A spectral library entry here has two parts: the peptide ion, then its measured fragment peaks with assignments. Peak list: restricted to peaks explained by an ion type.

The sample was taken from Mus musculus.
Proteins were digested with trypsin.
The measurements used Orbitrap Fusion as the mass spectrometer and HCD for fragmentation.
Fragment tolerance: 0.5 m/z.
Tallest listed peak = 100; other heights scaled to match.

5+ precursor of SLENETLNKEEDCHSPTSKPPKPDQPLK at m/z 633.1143
  '129.1': 16 <y1-H2O>
  '147.1': 7 <y1>
  '173.1': 100 <a2>
  '201.1': 25 <b2>
  '330.1': 5 <b3>
  '357.2': 5 <y3>
  '467.4': 6 <y4-H2O>
  '485.4': 6 <y4>
  '510.2': 21 <y9^2>
  '587.6': 13 <y16^3>
  '697.4': 15 <y6>
  '717.1': 32 <y13^2>
  '741.6': 90 <b20-H2O^3>
  '760.7': 16 <y14^2>
  '830.3': 10 <y22^3>
  '907.0': 10 <y24^3>
  '922.6': 9 <y8>
  '1019.6': 13 <y9>
  '1020.6': 7 <y9 iso1>
  '1287.6': 3 <b11>
ID confidence: confident

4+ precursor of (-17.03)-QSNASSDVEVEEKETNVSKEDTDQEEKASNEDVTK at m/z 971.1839
  '129.1': 6 <y1-H2O>
  '147.2': 3 <y1>
  '248.1': 4 <y2>
  '295.1': 9 <b3-H2O>
  '313.1': 43 <b3>
  '347.1': 6 <y3>
  '356.2': 10 <a4>
  '384.1': 35 <b4>
  '385.0': 5 <b4 iso1>
  '443.3': 3 <a5>
  '453.2': 6 <b5-H2O>
  '471.2': 14 <b5>
  '472.2': 3 <b5 iso1>
  '496.3': 4 <y9^2>
  '689.2': 13 <y12^2>
  '772.5': 9 <b8>
  '863.5': 12 <y8>
  '875.8': 29 <y23^3>
  '994.7': 22 <y26^3>
  '1027.1': 20 <y18^2>
  '1037.7': 43 <y27^3>
  '1070.9': 28 <y28^3>
  '1109.2': 40 <y29^3>
  '1138.2': 100 <y30^3>
  '1161.2': 17 <y31-H2O^3 or y31-NH3^3>
  '1167.0': 59 <y31^3>
  '1248.8': 4 <y22^2>
  '1253.4': 11 <b23^2>
  '1312.8': 5 <y23^2>
  '1359.8': 3 <y12-H2O>
ID confidence: confident

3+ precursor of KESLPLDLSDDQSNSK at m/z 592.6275
  '129.1': 58 <y1-H2O>
  '173.1': 48 <b3^2>
  '258.1': 29 <b2>
  '435.3': 26 <y4>
  '458.3': 54 <b4>
  '459.3': 16 <b4 iso1>
  '492.6': 29 <b9^2>
  '563.4': 23 <y5>
  '678.4': 37 <y6>
  '783.4': 100 <b7>
  '784.4': 60 <b7 iso1>
  '793.4': 54 <y7>
  '815.7': 61 <b15^2>
  '880.4': 64 <y8>
  '881.4': 33 <y8 iso1>
  '896.5': 16 <b8>
  '993.5': 15 <y9>
  '994.5': 11 <y9 iso1>
  '1108.5': 12 <y10>
ID confidence: confident